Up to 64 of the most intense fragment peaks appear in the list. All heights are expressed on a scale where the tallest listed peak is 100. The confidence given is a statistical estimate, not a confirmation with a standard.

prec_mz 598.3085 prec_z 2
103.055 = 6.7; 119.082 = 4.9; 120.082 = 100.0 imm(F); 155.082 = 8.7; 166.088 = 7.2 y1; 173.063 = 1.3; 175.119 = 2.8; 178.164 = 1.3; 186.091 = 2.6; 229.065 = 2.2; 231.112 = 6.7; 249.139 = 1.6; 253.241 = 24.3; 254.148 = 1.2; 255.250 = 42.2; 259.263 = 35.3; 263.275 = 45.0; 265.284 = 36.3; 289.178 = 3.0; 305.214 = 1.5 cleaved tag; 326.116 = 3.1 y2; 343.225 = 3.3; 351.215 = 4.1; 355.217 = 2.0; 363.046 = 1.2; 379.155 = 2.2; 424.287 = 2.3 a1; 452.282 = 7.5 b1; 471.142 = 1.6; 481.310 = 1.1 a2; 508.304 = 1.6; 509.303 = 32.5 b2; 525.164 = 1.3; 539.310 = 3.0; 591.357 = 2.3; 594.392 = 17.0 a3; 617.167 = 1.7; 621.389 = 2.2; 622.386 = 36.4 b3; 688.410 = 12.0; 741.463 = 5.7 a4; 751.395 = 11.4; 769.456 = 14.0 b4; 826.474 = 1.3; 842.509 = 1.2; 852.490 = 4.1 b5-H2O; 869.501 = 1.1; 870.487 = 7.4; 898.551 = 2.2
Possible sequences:
1. [+304.2071]-FGIFTC[+57.0215]F | 98%
PTMs: a TMTpro tag on the N-terminus and carbamidomethylation on C6 | Calculated monoisotopic mass: 1194.6068 Da | Precursor error: -3.6 ppm | Bond coverage: 6 of 6 | Measured neutral mass: 1194.602 Da | Order not shown by the fragments: none

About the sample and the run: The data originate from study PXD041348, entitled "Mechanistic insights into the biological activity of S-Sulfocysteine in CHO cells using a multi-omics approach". Biological source: Cricetulus griseus. Sample conditions: run type: fraction series; strain: CHO-K1 GS; material: cells; extract: tryptic peptides, high pH reversed-phase fraction; fraction: fraction 4. Proteins were cut into peptides with trypsin. Instrument for these spectra: timsTOF Pro.